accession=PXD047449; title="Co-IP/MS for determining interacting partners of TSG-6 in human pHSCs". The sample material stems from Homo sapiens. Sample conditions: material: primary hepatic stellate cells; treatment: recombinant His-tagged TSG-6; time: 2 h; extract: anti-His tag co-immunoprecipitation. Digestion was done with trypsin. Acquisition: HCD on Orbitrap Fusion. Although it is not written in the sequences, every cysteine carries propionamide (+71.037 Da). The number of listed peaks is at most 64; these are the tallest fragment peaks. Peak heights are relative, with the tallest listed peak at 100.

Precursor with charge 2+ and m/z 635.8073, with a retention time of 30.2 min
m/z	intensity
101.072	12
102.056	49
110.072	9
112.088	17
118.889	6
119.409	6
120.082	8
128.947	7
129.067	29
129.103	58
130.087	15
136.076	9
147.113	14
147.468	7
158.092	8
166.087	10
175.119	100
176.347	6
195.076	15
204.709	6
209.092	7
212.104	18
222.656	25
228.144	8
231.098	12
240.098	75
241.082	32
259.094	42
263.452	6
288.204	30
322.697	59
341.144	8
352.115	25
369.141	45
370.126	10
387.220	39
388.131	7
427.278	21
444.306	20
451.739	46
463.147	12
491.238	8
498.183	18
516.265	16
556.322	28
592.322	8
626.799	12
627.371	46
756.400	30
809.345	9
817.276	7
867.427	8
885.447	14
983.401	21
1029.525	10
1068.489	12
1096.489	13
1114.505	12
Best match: (pyro)-QQEEEAERLR (high)
Formula: C51H83N17O21 | Error: +4.0 ppm | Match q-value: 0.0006 | Source protein: Unconventional myosin-VI (MYO6, Q9UM54) | Location: 918-927 | Organism: Homo sapiens | Measured neutral mass: 1269.600 Da | Order taken from the database: Q1-Q2, A6-E7
Ions assigned: 175.119 = y1, 288.204 = y2, 444.306 = y3, 322.697 = y5++, 387.220 = y6++, 451.739 = y7++, 516.265 = y8++, 240.098 = b2, 369.141 = b3, 498.183 = b4, 983.401 = b8, 1096.489 = b9, 158.092 = y1-NH3, 427.278 = y3-NH3, 556.322 = y4-NH3, 756.400 = y6-NH3, 885.447 = y7-NH3, 352.115 = b3-NH3, 212.104 = a2, 341.144 = a3, 626.799 = parent-H2O++, 231.098 = internal EE-CO, 241.082 = internal EE-H2O, 259.094 = internal EE, 101.072 = imm(Q), 102.056 = imm(E), 112.088 = imm(R-NH3)